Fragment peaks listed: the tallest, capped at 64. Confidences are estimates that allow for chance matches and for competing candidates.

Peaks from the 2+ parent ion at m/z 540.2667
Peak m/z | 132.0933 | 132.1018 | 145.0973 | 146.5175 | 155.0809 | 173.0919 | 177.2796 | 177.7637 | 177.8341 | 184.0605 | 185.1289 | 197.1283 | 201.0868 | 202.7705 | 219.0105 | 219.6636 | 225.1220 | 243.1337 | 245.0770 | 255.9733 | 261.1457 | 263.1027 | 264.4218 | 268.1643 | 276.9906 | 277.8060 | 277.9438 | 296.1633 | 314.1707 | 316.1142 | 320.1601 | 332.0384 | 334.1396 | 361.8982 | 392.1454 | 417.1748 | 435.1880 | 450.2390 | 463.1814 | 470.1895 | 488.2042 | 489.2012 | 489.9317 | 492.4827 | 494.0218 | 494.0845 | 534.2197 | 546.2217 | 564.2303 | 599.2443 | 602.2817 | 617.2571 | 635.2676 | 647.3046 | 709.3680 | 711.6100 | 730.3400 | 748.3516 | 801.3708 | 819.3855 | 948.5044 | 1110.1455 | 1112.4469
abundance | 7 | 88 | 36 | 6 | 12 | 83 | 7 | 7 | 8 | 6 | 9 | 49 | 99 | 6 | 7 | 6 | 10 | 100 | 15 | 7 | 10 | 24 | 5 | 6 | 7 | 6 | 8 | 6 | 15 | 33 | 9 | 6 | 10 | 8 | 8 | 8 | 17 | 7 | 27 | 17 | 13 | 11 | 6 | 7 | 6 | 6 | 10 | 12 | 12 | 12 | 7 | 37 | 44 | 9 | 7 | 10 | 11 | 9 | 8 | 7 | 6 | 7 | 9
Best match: TAFDEAIAEL (99%)
Explained intensity: 69%
Neutral mass: 1078.519 Da
Specificity: one end was not made by the enzyme
Interpreted peaks: 132.10 y1; 145.10 a2; 155.08 b2-H2O; 173.09 b2; 185.13 internal AI; 201.09 internal EA; 243.13 y2-H2O; 245.08 internal DE; 261.15 y2; 263.10 internal FD; 314.17 y3-H2O; 316.11 internal DEA; 320.16 b3; 334.14 internal AFD; 392.15 internal FDE; 417.17 b4-H2O; 435.19 b4; 463.18 internal AFDE; 546.22 b5-H2O; 564.23 b5; 617.26 b6-H2O; 635.27 b6; 730.34 b7-H2O; 748.35 b7; 801.37 b8-H2O; 819.39 b8

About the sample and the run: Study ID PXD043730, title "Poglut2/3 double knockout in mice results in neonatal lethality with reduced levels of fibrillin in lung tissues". Taxonomy: Mus musculus. The digest was prepared with trypsin. The mass spectrometer used was Q Exactive, with HCD as the fragmentation method.